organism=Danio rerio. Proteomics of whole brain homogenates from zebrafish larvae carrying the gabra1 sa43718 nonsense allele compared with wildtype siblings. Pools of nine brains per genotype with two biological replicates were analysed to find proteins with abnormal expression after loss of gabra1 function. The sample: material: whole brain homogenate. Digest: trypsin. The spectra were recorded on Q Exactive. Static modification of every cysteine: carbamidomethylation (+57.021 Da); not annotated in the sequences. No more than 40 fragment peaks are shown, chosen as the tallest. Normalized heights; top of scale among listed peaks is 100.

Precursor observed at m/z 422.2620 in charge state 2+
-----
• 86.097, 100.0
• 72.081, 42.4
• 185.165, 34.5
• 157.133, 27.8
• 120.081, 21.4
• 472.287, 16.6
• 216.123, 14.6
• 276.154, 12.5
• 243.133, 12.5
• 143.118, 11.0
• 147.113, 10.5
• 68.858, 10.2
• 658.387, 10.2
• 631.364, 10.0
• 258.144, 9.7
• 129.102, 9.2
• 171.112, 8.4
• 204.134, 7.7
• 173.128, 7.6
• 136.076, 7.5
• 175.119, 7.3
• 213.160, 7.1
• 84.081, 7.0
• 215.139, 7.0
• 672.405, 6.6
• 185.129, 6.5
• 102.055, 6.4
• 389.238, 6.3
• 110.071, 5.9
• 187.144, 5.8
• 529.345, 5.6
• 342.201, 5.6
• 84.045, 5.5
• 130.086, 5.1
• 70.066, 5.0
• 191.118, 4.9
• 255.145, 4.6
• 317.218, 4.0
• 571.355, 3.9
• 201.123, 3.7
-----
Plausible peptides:
* LVELIEK [highly likely]
Molecular formula: C39H70N8O12 | Calculated mass: 842.5113 Da | Intensity explained: 58% | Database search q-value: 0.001 | Neutral mass: 842.509 Da | Order taken from the database: L1-V2
Peak identities: imm(V) at 72.081; imm(E-H2O) at 84.045; imm(K-NH3) at 84.081; imm(L/I) at 86.097; imm(E) at 102.055; y(1)-H2O at 129.102; y(1)-NH3 at 130.086; y(1) at 147.113; a(2) at 185.165; b(2) at 213.160; internal EL-CO at 215.139; internal EL at 243.133; y(2)-H2O at 258.144; y(2) at 276.154; b(3) at 342.201; y(3) at 389.238; y(5) at 631.364